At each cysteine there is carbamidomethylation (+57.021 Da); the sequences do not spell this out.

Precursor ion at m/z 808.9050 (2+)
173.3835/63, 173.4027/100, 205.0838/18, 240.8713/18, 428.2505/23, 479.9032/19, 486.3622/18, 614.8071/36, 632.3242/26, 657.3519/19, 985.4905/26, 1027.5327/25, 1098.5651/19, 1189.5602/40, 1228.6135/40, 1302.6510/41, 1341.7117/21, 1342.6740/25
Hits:
1. ASGVLDDEVVKDIAAD, highly likely, 90%
Chemical formula: C68H113N17O28
Precursor error: +0.8 ppm
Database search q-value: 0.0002
Source protein: Acetoin:2,6-dichlorophenolindophenol oxidoreductase subunit alpha (acoA1, A0A0D8FWC0)
Peak identities:
* 205.0838 = y2
* 632.3242 = y6
* 1189.5602 = y11
* 1302.6510 = y12
* 428.2505 = b5
* 985.4905 = b10
* 1228.6135 = b12
* 614.8071 = b12++
* 1341.7117 = b13

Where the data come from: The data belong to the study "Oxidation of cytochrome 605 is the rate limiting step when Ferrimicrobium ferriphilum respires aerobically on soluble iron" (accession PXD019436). The sample was prepared from Ferrimicrobium acidiphilum DSM 19497. Recorded for this sample: run type: fraction series; strain: DSM 19497; material: cells; fraction: basic reverse phase fraction 04. For digestion, trypsin was used. Fragment spectra were generated by HCD and measured on Orbitrap Fusion.